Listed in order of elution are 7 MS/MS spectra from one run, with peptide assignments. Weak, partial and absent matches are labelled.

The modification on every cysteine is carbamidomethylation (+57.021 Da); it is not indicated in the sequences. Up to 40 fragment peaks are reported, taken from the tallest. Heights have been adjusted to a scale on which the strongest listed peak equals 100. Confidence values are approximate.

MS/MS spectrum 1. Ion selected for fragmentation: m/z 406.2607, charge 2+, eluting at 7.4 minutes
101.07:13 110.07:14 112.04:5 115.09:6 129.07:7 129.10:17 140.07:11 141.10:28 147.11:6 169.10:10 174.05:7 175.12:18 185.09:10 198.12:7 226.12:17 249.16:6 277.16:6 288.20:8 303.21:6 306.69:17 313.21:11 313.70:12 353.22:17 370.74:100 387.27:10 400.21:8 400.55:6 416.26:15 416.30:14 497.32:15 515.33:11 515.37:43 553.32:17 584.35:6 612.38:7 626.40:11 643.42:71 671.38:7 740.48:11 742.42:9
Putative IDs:
* APQVIRK: 99%
Fragment annotation:
y1+: 147.11
y2+: 303.21
y3+: 416.30
y4+: 515.37
y5+: 643.42
y6+: 740.48
y6++: 370.74
b2+: 169.10
y1-H2O+: 129.10
y5-NH3+: 626.40
y5-NH3++: 313.70
a2+: 141.10
internal PQ-CO: 198.12
internal PQ: 226.12
internal QVIR: 497.32
Imm-Q: 101.07

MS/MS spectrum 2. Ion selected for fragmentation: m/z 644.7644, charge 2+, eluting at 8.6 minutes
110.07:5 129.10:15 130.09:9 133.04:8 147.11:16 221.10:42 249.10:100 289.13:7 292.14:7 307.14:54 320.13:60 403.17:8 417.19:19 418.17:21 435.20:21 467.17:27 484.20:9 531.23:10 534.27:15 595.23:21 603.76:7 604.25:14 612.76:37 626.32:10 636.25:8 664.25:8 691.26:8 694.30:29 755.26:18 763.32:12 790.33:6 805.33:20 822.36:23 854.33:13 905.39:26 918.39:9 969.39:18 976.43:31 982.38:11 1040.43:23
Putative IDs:
* [-17.0265]-QHAM[+15.9949]QCVQCK: 99%
Fragment annotation:
y1+: 147.11
y2+: 307.14
y3+: 435.20
y4+: 534.27
y5+: 694.30
y6+: 822.36
y7+: 969.39
y8+: 1040.43
b2+: 249.10
b3+: 320.13
b4+: 467.17
b5+: 595.23
b6+: 755.26
b7+: 854.33
b8+: 982.38
y1-H2O+: 129.10
y1-NH3+: 130.09
y2-H2O+: 289.13
y3-H2O+: 417.19
y3-NH3+: 418.17
y6-NH3+: 805.33
y6-NH3++: 403.17
y7-CH4SO+: 905.39
y8-CH4SO+: 976.43
b5-CH4SO+: 531.23
b6-CH4SO+: 691.26
b7-CH4SO+: 790.33
b8-CH4SO+: 918.39
a2+: 221.10
a3+: 292.14
precursor-CH4SO++: 612.76
precursor-NH3++: 636.25
internal HAM[+15.9949]Q: 484.20
Imm-H: 110.07
Imm-C(cam): 133.04

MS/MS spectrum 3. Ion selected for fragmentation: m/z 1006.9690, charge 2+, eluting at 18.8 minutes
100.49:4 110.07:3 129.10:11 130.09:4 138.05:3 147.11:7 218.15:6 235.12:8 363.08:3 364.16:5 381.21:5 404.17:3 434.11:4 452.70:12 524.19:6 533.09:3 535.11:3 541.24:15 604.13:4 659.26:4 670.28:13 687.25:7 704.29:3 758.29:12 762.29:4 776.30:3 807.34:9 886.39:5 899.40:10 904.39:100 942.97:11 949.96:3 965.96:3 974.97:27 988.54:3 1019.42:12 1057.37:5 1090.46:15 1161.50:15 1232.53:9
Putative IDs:
* AMKDEEKM[+15.9949]ELQEM[+15.9949]QLK: 30%
* AMKDEEKM[+15.9949]EIQEM[+15.9949]QLK: 30%
Leucine and isoleucine cannot be told apart here.
Fragment annotation under the best match:
y1+: 147.11
b6+: 704.29
y1-H2O+: 129.10
y1-NH3+: 130.09
b6-NH3+: 687.25
b9-H2O+: 1090.46
precursor-CH4SO++: 974.97

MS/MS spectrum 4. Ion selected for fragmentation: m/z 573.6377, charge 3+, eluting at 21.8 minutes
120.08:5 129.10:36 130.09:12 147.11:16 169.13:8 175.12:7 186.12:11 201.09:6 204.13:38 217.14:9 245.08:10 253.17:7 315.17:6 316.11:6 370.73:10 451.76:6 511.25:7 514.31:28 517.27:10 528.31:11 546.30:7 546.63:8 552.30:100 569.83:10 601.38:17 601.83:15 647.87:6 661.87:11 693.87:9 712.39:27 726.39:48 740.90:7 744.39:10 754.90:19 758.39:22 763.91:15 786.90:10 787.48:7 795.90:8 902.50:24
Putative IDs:
* LRISNRPAFM[+15.9949]PSEGK: 45%
* LRLSNRPAFM[+15.9949]PSEGK: 45%
Leucine and isoleucine cannot be told apart here.
Fragment annotation under the best match:
y1+: 147.11
y2+: 204.13
b6++: 370.73
b9++: 528.31
b10++: 601.83
b12++: 693.87
b13++: 758.39
b14++: 786.90
y1-H2O+: 129.10
y1-NH3+: 130.09
y2-H2O+: 186.12
y3-H2O+: 315.17
b2-NH3+: 253.17
precursor-CH4SO+++: 552.30
Imm-F: 120.08

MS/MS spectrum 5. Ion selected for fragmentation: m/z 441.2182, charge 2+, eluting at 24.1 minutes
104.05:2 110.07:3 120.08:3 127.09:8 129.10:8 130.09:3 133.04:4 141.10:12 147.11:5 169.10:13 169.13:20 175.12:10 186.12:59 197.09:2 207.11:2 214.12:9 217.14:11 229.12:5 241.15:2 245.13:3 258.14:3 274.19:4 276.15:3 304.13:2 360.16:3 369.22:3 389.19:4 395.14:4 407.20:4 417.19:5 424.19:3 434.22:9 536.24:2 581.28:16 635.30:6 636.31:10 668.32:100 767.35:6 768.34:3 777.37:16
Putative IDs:
* NVSFCVR: 99%
Fragment annotation:
y1+: 175.12
y2+: 274.19
y3+: 434.22
y4+: 581.28
y5+: 668.32
b2+: 214.12
y3-NH3+: 417.19
b2-NH3+: 197.09
a2+: 186.12
internal SFC: 395.14
Imm-F: 120.08
Imm-C(cam): 133.04

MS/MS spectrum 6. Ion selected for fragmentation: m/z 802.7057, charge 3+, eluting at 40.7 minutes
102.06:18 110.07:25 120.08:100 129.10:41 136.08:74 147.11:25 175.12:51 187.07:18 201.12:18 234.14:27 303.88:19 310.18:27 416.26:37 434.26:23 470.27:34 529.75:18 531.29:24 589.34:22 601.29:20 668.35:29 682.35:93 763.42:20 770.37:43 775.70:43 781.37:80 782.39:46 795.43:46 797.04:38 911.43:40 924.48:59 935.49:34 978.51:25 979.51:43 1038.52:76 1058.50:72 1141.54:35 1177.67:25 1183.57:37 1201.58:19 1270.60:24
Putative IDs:
* ERALPDIENYM[+15.9949]FENHDQLR: 99%
Fragment annotation:
y1+: 175.12
y3+: 416.26
y4+: 531.29
y5+: 668.35
y6+: 782.39
y7+: 911.43
y8+: 1058.50
y8++: 529.75
b4+: 470.27
b6+: 682.35
b7+: 795.43
b8+: 924.48
b9+: 1038.52
b10+: 1201.58
b10++: 601.29
y9-CH4SO+: 1141.54
b10-H2O+: 1183.57
a1+: 102.06
precursor-CH4SO+++: 781.37
precursor-NH3+++: 797.04
Imm-H: 110.07
Imm-F: 120.08
Imm-Y: 136.08

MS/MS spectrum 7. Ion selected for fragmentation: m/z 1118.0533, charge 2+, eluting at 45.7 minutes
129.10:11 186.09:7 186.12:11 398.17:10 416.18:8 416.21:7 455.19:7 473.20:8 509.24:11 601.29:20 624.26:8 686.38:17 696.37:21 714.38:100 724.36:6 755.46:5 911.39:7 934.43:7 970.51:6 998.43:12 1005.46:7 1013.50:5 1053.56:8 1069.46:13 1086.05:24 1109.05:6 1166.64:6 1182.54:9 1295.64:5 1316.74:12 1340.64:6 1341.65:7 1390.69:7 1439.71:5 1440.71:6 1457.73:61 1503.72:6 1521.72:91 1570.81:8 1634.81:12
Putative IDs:
* GQTEGKIPELLASGMVDNM[+15.9949]TK: 99%
Fragment annotation:
y4+: 509.24
y5+: 624.26
y8+: 911.39
y9+: 998.43
y10+: 1069.46
y11+: 1182.54
y12+: 1295.64
y14+: 1521.72
y15+: 1634.81
b2+: 186.09
b4+: 416.18
b5+: 473.20
b6+: 601.29
b7+: 714.38
b10+: 1053.56
b11+: 1166.64
y1-H2O+: 129.10
y9-CH4SO+: 934.43
y10-CH4SO+: 1005.46
y14-CH4SO+: 1457.73
y14-H2O+: 1503.72
y15-CH4SO+: 1570.81
b4-H2O+: 398.17
b5-H2O+: 455.19
b7-H2O+: 696.37
a7+: 686.38
precursor-CH4SO++: 1086.05
precursor-H2O++: 1109.05
internal GK: 186.12
internal TEGK: 416.21

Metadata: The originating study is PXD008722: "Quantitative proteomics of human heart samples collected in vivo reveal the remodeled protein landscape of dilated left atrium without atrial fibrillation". Organism(s): Homo sapiens. Experimental condition: material: right atrium biopsy; clinical group: mitral valve regurgitation; fraction: 11. The digest was prepared with trypsin. Recorded with HCD fragmentation (instrument: Q Exactive).